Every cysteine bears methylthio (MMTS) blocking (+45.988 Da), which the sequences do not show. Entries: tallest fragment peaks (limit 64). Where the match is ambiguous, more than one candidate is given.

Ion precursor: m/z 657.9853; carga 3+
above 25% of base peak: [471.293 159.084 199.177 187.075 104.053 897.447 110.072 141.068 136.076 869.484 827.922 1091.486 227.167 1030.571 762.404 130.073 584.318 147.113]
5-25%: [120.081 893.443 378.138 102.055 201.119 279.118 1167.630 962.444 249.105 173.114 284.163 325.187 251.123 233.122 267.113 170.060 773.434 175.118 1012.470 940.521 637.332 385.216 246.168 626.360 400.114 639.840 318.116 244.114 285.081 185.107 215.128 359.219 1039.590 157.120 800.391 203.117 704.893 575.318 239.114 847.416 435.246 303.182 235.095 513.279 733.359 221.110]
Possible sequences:
1. GEMMDLQHGSLFLQTHK - 99%
Modified residues: none; Chemical formula: C85H134N24O26S2; Monoisotopic mass: 1970.9343 Da; Mass error: -0.1 ppm; Share of listed intensity explained: 32%; Bonds covered: 11 of 16
Explained peaks: 147.113 y1, 385.216 y3, 513.279 y4, 626.360 y5, 773.434 y6, 1030.571 y9, 1167.630 y10, 584.318 y10²⁺, 704.893 y12²⁺, 762.404 y13²⁺, 827.922 y14²⁺, 893.443 y15²⁺, 318.116 b3, 869.484 y7-NH3, 435.246 y7-NH3²⁺, 575.318 y10-H2O²⁺, 639.840 y11-NH3²⁺, 102.055 imm E, 104.053 imm M, 110.072 imm H, 120.081 imm F

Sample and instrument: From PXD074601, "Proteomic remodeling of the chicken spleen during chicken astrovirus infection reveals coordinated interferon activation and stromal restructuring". The analysed material came from Gallus gallus. Recorded for this sample: strain: specific-pathogen-free White Leghorn; material: spleen; time: 4 days post-infection. The protease used was trypsin. Tandem mass spectra were obtained on Q Exactive.